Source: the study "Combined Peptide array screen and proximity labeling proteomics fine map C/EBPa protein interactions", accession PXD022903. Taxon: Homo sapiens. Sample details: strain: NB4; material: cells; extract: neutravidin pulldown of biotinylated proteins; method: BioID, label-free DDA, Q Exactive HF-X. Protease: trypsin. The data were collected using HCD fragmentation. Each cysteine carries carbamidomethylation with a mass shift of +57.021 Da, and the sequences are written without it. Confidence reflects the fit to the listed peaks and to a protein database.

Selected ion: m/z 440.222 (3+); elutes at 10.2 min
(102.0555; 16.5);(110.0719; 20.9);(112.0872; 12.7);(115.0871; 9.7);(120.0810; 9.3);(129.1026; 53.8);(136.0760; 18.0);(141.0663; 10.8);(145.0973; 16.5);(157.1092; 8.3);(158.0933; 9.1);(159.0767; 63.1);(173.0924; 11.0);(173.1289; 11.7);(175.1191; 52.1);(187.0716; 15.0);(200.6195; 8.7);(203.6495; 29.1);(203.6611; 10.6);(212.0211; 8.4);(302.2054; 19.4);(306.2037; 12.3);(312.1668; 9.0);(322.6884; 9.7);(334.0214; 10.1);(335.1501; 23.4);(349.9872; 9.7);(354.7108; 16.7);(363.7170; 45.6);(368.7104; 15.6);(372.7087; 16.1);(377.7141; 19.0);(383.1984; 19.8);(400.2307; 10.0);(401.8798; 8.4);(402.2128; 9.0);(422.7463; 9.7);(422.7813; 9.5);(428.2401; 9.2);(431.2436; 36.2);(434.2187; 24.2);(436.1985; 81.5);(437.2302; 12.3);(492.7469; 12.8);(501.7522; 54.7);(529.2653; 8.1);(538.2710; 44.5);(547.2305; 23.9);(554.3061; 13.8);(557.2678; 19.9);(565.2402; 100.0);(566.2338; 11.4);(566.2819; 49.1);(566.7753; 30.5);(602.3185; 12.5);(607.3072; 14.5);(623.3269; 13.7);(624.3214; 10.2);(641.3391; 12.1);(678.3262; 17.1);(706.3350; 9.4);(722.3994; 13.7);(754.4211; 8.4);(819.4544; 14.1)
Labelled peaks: 565.2402 is y4 | 436.1985 is y3 | 175.1191 is y1 | 538.2710 is y9^2 | 434.2187 is precursor-H2O^3 | 547.2305 is y4-H2O | 335.1501 is y2 | 377.7141 is b7^2 | 678.3262 is y5 | 102.0555 is immonium E | 368.7104 is b7-H2O^2 | 554.3061 is b5 | 623.3269 is b6-H2O | 112.0872 is immonium R-NH3 | 602.3185 is y10^2 | 641.3391 is b6 | 400.2307 is b3 | 158.0933 is y1-NH3 | 312.1668 is b6-H2O^2 | 402.2128 is y10^3+i | 200.6195 is b3^2 | 754.4211 is b7 | 401.8798 is y10^3 | 157.1092 is y1-H2O | 529.2653 is y9-H2O^2
First choice: DKRPGSLETCR (confidence 99%)
PTMs: only the fixed ones
Elemental formula: C52H91N19O19S
Calculated mass: 1317.6459 Da
Bonds covered: 9 of 10
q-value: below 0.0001
Protein match: CWF19-like protein 2 (CWF19L2, Q2TBE0)
Species: Homo sapiens
Precursor neutral mass: 1317.644 Da